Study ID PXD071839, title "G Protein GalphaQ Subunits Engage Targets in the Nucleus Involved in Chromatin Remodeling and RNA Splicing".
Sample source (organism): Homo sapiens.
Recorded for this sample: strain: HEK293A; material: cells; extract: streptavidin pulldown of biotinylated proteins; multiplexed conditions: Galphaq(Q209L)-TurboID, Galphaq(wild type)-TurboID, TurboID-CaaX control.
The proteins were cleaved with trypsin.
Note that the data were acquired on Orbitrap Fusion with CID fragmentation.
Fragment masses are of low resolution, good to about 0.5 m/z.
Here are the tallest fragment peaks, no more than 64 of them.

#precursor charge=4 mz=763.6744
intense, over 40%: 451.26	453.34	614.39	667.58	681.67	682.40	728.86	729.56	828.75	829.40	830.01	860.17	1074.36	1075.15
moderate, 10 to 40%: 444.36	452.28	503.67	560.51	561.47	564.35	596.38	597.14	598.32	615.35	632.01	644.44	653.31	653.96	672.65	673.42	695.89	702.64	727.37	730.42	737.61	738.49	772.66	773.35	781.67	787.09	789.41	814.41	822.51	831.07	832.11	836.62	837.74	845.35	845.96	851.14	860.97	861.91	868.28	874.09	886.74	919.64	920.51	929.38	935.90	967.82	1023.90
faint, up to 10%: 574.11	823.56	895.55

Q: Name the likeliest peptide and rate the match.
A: [TMTpro]-EVVLLDFAAAGGELGWLTHPYGK[TMTpro]
Probability: 0.99

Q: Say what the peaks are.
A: 1074.36 = b18^2, 614.39 = b3-H2O, 453.34 = y5^2, 451.26 = y1, 860.17 = y13^2, 789.41 = b13^2, 874.09 = b15^2, 615.35 = b3-H2O+i, 695.89 = b11^2, 452.28 = y1+i, 1023.90 = b17^2, 895.55 = y14^2